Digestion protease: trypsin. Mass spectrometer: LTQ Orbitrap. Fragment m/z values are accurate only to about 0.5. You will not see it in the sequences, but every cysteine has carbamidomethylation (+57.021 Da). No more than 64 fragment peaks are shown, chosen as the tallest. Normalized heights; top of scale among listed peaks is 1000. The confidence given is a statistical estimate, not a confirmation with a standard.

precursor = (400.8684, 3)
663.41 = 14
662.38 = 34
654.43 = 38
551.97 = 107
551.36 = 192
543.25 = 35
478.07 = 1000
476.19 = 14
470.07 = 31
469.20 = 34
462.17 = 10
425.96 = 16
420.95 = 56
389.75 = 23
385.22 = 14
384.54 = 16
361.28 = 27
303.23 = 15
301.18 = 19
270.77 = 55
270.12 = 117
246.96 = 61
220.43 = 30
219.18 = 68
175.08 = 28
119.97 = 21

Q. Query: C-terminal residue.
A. R, arginine.

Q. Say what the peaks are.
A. 303.23: y2 +QR, 270.12: y4++ +VH, 654.43: y5 +D, 420.95: y6++ +W, 478.07: y7++ +N, 551.36: y8++ +F, 361.28: b3 +VFN, 662.38: b5 +WD, 219.18: a2, 663.41: b5 M+1

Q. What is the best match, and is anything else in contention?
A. VFNWDVHQR, probability 99%

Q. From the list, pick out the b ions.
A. b3 and b5.